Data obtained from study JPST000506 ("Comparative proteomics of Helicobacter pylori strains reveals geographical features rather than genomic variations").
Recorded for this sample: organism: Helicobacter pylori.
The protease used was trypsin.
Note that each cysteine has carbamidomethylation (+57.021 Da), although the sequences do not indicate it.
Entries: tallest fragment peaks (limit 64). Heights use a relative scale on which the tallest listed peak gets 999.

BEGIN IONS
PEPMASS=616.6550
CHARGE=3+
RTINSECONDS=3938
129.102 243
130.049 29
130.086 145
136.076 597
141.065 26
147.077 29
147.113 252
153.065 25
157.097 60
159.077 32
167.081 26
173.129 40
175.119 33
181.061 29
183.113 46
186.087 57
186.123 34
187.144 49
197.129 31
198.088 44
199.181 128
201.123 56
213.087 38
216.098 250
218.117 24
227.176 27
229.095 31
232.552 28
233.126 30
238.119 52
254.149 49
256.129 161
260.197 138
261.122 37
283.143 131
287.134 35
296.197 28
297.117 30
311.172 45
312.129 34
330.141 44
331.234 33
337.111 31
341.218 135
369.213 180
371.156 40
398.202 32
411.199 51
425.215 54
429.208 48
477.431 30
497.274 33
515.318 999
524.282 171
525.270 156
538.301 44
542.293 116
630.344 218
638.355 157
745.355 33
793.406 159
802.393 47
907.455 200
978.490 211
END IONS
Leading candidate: VGGNTLLSQANYDPSAIK
Certainty: very high, 99%
Formula: C80H130N22O28
Precursor error: +0.4 ppm
Explained intensity: 81%
Bond coverage: 11 of 17
Order not shown by the fragments: V1-G2, G3-T5, L7-Q9, P14-S15
Identified fragments:
147.11: y1
260.20: y2
331.23: y3
515.32: y5
630.34: y6
793.41: y7
907.46: y8
978.49: y9
157.10: b2
429.21: b5
542.29: b6
130.09: y1-NH3
201.12: y4-NH3 2+
411.20: b5-H2O
524.28: b6-H2O
525.27: b6-NH3
638.36: b7-NH3
129.10: a2
186.12: a3
141.07: internal SA-H2O
159.08: internal SA
186.09: internal AN
198.09: internal NT-H2O
199.18: internal LL-CO
213.09: internal DP
216.10: internal NT
227.18: internal LL
229.10: internal GGN
238.12: internal PSA-H2O
256.13: internal PSA
287.13: internal SQA
330.14: internal GGNT
369.21: internal PSAI
371.16: internal DPSA
136.08: Imm-Y